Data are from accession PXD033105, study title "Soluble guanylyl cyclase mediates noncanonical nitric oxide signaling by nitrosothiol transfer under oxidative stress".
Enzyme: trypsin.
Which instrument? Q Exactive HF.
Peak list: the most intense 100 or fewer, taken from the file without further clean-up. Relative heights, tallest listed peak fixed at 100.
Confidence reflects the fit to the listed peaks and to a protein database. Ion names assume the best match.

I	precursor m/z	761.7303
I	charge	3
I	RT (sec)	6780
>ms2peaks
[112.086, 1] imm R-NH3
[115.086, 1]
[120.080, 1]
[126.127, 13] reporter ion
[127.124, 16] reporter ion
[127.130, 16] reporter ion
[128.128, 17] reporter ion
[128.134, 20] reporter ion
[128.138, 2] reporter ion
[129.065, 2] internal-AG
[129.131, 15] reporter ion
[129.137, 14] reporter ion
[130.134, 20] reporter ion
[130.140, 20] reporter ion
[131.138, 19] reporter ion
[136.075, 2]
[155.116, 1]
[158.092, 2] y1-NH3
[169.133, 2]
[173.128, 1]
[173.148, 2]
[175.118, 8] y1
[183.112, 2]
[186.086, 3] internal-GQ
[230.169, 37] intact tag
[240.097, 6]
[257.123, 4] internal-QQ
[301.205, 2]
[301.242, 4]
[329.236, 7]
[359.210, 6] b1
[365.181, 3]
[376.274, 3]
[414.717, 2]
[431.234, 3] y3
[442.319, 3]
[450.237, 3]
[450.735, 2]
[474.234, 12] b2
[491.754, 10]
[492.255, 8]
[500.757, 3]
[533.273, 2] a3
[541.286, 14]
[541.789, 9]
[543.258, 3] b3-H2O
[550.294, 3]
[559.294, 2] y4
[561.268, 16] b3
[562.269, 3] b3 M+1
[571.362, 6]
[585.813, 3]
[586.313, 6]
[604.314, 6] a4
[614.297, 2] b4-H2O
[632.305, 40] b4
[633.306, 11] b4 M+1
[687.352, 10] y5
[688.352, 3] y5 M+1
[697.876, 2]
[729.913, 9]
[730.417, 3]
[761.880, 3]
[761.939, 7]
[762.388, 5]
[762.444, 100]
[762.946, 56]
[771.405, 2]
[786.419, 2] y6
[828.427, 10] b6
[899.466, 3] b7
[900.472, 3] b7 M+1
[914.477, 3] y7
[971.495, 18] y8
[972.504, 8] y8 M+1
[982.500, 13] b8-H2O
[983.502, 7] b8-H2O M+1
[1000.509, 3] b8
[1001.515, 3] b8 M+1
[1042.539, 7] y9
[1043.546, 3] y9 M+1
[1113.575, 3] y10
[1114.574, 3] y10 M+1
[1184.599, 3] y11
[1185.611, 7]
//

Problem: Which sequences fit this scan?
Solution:
#1 [TMT6plex]-EDSAPVATVAAAGQVQQQQR | secure